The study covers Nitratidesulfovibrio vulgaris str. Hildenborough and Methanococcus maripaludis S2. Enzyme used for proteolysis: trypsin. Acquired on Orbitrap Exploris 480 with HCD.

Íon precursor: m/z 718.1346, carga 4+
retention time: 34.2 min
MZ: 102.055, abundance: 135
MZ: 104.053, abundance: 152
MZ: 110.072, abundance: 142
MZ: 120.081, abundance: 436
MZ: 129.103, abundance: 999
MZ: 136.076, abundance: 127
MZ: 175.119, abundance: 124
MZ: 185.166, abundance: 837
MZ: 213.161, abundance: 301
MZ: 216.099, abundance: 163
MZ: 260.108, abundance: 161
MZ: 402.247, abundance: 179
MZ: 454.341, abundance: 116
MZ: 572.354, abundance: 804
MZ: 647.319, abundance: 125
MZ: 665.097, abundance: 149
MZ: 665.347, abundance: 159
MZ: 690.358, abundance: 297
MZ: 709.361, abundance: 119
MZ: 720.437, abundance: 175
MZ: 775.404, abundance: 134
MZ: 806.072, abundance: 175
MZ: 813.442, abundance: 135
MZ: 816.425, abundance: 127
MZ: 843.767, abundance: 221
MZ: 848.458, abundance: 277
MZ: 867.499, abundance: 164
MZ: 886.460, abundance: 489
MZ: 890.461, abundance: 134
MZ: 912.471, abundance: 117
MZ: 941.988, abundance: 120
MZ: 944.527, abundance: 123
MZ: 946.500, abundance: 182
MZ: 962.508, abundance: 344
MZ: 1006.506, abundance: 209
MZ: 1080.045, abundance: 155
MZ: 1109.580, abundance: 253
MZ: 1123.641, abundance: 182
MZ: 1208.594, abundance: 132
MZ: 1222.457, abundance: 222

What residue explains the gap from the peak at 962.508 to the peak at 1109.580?
Here the gap is 147.072, a match for phenylalanine (F) with its residue mass of 147.068.

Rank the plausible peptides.
1. LVKLDAAFEEEHKHLFNEFGINLR: 0.99

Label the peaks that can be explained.
* 102.055 = immonium E
* 110.072 = immonium H
* 120.081 = immonium F
* 175.119 = y1+
* 185.166 = a2+
* 213.161 = b2+
* 402.247 = y3+
* 454.341 = b4+
* 572.354 = y5+
* 665.097 = y22++++
* 665.347 = y22++++ 13C
* 806.072 = y20+++
* 843.767 = y21+++
* 848.458 = y7+
* 886.460 = y22+++
* 941.988 = y15++
* 962.508 = y8+
* 1006.506 = y16++
* 1080.045 = y17++
* 1109.580 = y9+
* 1208.594 = y20++